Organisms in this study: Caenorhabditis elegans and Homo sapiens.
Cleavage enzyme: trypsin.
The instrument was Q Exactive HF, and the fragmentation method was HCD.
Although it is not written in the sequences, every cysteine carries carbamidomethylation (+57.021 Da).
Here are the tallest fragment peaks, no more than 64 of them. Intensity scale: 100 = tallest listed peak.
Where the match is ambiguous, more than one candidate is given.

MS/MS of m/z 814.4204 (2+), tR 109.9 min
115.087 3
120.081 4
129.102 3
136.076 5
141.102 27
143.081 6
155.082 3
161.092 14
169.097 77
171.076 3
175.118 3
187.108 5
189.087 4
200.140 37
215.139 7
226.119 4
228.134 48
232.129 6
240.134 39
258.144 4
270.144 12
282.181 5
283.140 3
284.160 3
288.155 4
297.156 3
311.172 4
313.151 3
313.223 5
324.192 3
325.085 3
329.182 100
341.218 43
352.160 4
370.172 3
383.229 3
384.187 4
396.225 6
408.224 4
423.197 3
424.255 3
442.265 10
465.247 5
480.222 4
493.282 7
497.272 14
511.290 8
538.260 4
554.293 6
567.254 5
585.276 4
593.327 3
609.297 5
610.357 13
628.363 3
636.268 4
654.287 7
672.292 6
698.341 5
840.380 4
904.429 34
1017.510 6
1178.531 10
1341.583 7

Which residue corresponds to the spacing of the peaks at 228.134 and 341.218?
The gap comes to 113.084. The residue that fits is leucine or isoleucine (L/I), residue mass 113.084.

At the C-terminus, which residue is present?
Alanine, A.

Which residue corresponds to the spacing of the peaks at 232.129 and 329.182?
Gap 97.053: proline (P), residue mass 97.053.

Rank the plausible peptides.
NLITSVSSGAGSGPAPAAA, very strong, 99%

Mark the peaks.
m/z 141.102: PA-CO internal
m/z 143.081: y2-H2O
m/z 155.082: GP internal
m/z 161.092: y2
m/z 169.097: PA internal
m/z 171.076: TS-H2O internal
m/z 187.108: SV internal
m/z 189.087: TS internal
m/z 200.140: a2
m/z 215.139: IT internal
m/z 226.119: GPA internal
m/z 228.134: b2
m/z 232.129: y3
m/z 240.134: APA internal
m/z 270.144: TSV-H2O internal
m/z 288.155: TSV internal
m/z 311.172: y4-H2O
m/z 313.151: SGPA internal
m/z 313.223: a3
m/z 324.192: b3-NH3
m/z 329.182: y4
m/z 341.218: b3
m/z 408.224: PAPAA internal
m/z 424.255: b4-H2O
m/z 442.265: b4
m/z 497.272: y6
m/z 511.290: b5-H2O
m/z 554.293: y7
m/z 610.357: b6-H2O
m/z 628.363: b6
m/z 698.341: y9

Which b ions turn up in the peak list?
b2, b3, b4 and b6.

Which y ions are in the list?
y2, y3, y4, y6, y7 and y9.

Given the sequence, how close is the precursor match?
The error is +3.0 ppm, given a calculated m/z of 814.4179.

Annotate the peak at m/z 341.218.
m/z 341.218 corresponds to b3, i.e. the first 3 residues (NLI), charge 1+.